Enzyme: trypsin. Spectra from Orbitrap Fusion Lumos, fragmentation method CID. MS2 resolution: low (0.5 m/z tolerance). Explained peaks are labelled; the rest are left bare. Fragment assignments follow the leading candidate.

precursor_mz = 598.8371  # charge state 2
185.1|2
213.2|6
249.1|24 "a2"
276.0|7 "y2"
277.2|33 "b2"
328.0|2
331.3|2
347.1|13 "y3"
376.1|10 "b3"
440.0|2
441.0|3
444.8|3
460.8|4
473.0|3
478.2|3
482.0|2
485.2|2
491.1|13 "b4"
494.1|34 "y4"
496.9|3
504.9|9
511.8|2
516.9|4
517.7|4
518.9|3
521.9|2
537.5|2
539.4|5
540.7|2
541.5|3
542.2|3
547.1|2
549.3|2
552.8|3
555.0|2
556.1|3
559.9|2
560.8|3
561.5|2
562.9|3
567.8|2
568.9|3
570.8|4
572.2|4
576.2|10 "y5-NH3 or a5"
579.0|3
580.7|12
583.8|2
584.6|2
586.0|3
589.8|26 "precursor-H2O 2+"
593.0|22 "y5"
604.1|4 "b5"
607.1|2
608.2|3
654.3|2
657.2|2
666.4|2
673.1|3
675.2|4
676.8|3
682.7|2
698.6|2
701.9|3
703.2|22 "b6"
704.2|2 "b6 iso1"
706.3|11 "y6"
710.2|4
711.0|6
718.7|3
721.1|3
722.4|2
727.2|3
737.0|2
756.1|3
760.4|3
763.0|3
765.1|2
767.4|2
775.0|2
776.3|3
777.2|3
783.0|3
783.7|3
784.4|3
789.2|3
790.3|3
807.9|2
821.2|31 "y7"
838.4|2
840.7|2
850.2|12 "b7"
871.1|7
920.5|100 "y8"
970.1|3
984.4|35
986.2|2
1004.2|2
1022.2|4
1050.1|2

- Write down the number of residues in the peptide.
  The peptide is 10 residues long.

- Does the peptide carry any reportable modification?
  Modifications to report: none.

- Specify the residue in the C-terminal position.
  Arginine, written R.

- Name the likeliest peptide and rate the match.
  YIVDIVFATR
Match probability: 0.99

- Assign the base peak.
  At m/z 920.5: y8, corresponding to the last 8 residues (VDIVFATR), charge 1+.

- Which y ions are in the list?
  y2, y3, y4, y5, y6, y7 and y8.